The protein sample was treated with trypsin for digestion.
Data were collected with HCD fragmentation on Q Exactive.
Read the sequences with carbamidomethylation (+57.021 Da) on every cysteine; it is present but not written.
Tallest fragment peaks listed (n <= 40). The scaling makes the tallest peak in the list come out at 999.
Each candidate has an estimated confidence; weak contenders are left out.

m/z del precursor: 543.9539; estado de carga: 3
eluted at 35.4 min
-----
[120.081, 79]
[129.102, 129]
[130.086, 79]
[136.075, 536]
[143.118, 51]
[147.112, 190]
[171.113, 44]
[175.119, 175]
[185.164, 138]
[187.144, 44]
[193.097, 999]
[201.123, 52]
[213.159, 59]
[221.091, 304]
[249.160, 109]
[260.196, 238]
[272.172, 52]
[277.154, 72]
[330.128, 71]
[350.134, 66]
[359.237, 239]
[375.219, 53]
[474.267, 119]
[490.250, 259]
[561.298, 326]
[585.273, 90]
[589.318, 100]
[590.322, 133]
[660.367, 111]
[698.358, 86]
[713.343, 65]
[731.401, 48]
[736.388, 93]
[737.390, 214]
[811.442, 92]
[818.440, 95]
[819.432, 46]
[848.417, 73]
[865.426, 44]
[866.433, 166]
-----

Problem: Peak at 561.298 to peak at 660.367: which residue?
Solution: Measured gap 99.069 versus residue mass 99.068: a match to valine (V).

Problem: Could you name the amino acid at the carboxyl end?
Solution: R, that is, arginine.

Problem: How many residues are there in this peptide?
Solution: 16 residues in total.

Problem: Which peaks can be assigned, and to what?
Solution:
m/z 561.30: y5
m/z 359.24: y3
m/z 175.12: y1
m/z 185.16: a2
m/z 474.27: y4
m/z 660.37: y6
m/z 818.44: y8
m/z 713.34: b7
m/z 213.16: b2
m/z 731.40: y7

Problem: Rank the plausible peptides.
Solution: VIGQDEAVSAVSN[+0.9840]AIR
Estimated confidence: very strong

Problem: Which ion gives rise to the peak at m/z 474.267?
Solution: The peak at m/z 474.267 is assigned to y4, which represents the last 4 residues (NAIR), charge 1+.

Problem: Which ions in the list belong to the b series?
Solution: b2 and b7.